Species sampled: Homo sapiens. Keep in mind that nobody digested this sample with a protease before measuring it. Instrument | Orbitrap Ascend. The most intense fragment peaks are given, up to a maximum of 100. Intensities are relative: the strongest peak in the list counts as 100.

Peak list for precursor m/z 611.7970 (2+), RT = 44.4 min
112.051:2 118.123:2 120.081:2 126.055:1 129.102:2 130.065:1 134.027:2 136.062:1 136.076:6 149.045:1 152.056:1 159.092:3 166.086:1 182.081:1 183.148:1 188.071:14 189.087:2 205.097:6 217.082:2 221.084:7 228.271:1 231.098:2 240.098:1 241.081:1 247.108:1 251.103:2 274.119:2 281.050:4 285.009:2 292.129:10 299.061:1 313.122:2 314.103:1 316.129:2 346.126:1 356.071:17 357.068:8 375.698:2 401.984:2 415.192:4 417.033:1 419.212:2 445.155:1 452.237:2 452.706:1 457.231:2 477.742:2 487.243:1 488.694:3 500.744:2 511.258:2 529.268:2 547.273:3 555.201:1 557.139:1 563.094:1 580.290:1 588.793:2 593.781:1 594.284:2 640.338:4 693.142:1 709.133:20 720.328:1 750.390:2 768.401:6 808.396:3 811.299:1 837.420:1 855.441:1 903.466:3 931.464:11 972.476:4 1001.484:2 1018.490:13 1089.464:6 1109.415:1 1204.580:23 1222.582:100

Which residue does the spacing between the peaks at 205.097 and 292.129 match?
They sit 87.032 apart, and that matches serine (S) (residue mass 87.032).

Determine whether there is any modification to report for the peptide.
The answer is no.

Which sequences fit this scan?
EERPKQYSW (99%)

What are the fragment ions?
  136.076 immonium Y
  159.092 immonium W
  205.097 y1
  231.098 a2
  241.081 b2-18
  274.119 y2-18
  292.129 y2
  375.698 b6-18^2+
  415.192 b3
  457.231 b7-18^2+
  500.744 b8-18^2+
  547.273 y8^2+
  640.338 b5
  750.390 b6-18
  768.401 b6
  808.396 y6
  903.466 a7
  931.464 b7
  1018.490 b8
  1222.582 p

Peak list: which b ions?
b3, b5, b6, b7 and b8.

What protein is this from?
Protein XRP2 (RP2, O75695), residues 21 to 29.

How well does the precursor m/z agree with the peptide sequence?
Since the calculated m/z is 611.7962, the error works out to +1.3 ppm.